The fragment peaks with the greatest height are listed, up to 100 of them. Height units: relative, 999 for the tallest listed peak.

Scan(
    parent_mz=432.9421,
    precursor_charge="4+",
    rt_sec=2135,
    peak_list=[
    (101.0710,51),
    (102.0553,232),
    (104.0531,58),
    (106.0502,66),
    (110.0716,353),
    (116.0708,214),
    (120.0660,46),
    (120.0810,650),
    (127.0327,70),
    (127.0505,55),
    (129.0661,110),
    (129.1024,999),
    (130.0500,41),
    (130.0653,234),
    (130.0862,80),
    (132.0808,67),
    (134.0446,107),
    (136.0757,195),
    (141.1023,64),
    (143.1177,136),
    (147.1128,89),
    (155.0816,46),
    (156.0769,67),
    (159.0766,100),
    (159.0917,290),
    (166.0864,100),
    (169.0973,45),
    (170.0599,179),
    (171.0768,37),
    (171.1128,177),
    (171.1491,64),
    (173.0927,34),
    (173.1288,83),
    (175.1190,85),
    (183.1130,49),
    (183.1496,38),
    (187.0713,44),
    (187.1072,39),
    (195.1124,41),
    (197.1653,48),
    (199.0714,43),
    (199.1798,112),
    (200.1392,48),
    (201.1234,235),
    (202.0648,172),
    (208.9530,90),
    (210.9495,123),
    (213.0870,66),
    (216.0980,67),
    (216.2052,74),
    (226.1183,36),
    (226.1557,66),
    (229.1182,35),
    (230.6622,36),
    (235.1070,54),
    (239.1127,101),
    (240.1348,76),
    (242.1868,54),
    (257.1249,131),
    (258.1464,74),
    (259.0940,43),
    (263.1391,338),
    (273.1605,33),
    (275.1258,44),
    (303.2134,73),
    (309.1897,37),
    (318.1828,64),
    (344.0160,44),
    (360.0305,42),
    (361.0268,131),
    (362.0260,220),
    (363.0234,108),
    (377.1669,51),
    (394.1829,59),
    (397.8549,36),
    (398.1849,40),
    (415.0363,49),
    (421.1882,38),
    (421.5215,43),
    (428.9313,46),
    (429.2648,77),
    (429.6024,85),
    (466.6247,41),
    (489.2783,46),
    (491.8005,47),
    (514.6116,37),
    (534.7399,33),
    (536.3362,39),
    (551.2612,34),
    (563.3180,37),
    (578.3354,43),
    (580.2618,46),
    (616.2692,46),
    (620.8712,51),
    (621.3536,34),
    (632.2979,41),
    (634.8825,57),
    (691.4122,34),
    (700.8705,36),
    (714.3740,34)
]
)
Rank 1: TNWDDM(ox)EKIWHHT - good
Modified residues: oxidation on M6
Monoisotopic mass: 1727.7362 Da
Precursor mass error: +1.8 ppm
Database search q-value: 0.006
Neutral mass: 1727.739 Da
Order not fixed by the main ion series: T1-N2, W3-I9
Labelled peaks: 102.0553 -> y(1)-H2O, 104.0531 -> imm(M), 110.0716 -> imm(H), 120.0660 -> y(1), 129.0661 -> y(2)²⁺, 159.0917 -> imm(W), 199.0714 -> b(2)-NH3, 216.0980 -> b(2), 239.1127 -> y(2)-H2O, 257.1249 -> y(2), 394.1829 -> y(3), 580.2618 -> y(4)

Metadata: Sample from Siniperca chuatsi. The peptides were not produced by a protease digestion step. The instrument in this experiment was Q Exactive HF; ions were fragmented by HCD.